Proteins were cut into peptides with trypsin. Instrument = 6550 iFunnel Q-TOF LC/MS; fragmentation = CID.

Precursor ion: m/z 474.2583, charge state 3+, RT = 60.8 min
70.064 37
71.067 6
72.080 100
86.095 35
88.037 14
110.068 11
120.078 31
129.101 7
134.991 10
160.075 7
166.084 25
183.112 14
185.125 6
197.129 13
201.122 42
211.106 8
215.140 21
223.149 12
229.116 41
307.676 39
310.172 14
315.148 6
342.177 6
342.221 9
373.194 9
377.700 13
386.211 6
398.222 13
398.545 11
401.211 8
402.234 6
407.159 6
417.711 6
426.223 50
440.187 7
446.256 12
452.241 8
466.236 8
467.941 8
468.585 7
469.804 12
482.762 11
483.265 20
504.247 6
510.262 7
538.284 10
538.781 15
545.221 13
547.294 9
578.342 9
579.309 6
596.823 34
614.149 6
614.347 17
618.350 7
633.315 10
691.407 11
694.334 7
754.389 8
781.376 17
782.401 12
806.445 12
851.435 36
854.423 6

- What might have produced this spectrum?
  EVVELPMLHPEK (0.99)

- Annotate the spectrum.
  imm P at 70.064; imm P isotope at 71.067; imm V at 72.080; imm L/I at 86.095; imm H at 110.068; y1-H2O at 129.101; a2 at 201.122; b2-H2O at 211.106; b2 at 229.116; b3-H2O at 310.172; y6 2+ at 377.700; y7-NH3 2+ at 417.711; y7 2+ at 426.223; p-NH3 3+ at 468.585; y8 2+ at 482.762; y4 at 510.262; y9-H2O 2+ at 538.284; y9-NH3 2+ at 538.781; y9 2+ at 547.294; y10 2+ at 596.823; y6 at 754.389; y7 at 851.435

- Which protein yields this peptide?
  26S protease regulatory subunit 7 (L484_017980, W9R261, Morus notabilis), residues 182 to 193.

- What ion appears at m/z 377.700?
  The ion observed at m/z 377.700 is y6 2+. It represents the last 6 residues (MLHPEK), charge 2+.

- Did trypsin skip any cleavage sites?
  It has none.